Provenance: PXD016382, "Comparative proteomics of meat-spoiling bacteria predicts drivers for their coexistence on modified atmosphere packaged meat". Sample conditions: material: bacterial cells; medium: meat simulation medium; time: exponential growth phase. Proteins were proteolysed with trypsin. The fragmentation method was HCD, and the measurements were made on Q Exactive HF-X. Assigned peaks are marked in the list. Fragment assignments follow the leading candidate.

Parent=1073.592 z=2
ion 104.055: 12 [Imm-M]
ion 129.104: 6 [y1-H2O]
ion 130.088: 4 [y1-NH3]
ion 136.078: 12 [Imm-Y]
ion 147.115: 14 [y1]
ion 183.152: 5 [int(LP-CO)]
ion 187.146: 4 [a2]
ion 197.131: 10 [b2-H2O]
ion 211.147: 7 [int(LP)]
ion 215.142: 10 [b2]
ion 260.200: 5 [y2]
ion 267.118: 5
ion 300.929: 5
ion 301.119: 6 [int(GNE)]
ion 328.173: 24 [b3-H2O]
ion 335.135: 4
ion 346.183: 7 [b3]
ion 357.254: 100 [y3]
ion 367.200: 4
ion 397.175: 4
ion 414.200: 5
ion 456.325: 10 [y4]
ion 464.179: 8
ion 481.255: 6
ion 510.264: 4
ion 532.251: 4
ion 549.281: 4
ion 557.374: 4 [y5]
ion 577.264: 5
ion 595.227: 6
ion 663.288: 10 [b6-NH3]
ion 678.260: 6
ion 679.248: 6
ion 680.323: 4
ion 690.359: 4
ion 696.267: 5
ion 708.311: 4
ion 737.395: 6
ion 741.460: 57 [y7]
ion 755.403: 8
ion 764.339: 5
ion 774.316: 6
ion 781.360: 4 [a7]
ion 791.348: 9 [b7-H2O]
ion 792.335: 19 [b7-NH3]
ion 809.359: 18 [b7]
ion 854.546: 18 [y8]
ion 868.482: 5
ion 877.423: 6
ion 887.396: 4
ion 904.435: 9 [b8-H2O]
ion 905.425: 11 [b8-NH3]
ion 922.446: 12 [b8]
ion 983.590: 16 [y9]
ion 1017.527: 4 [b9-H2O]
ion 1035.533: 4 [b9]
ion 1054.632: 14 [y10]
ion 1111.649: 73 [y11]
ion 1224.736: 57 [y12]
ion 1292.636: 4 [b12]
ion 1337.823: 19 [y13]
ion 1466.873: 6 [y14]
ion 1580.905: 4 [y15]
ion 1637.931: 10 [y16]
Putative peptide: ITMYGNEILGAELPSTVPLK [99%]
Elemental formula: C97H160N22O30S; Protein match: Elongation factor P (efp, A0AB35G1P6); Taxon: Leuconostoc gelidum; Neutral mass: 2145.169 Da; Residues the ladder does not order: I1-T2, P14-S15